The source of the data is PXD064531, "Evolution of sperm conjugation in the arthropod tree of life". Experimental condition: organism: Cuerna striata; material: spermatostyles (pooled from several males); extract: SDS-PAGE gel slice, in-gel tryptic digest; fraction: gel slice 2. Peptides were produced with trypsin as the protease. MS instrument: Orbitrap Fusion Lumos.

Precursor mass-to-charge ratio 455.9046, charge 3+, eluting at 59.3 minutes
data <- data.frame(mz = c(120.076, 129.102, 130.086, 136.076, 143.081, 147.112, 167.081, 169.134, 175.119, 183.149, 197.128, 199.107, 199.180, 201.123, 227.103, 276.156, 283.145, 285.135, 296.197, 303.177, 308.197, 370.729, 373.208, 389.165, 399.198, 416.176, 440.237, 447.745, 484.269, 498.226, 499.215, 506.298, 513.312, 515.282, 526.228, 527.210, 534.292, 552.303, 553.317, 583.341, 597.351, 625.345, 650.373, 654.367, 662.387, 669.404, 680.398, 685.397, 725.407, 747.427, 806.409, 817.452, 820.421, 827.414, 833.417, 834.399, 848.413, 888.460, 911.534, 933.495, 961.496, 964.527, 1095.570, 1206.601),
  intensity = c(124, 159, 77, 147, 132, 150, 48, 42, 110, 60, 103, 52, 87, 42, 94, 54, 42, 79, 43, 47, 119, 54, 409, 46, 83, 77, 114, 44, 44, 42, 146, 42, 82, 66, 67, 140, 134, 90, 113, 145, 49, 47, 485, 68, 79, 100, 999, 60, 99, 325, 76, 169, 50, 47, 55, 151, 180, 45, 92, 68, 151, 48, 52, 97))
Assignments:
y1-H2O: 129.102
y1-NH3: 130.086
b2: 143.081
y1: 147.112
y2: 276.156
internal PPL: 308.197
y3: 373.208
internal MFH: 416.176
internal PPLPE: 534.292
y5: 583.341
y6-H2O: 662.387
y6: 680.398
y7: 817.452
y8: 964.527
y9: 1095.570
y10-NH3: 1206.601
Call: AAQMFHPPLPEK, confident, 99%
Modified residues: none | Calculated mass: 1364.6911 Da | Precursor mass error: +0.6 ppm | Share of listed intensity explained: 39% | Bond coverage: 9 of 11 | From protein: Amine oxidase domain-containing protein (g.38411, A0A1B6G6I5) | Residues: 285-296 | Measured neutral mass: 1364.692 Da | Order not shown by the fragments: P8-L9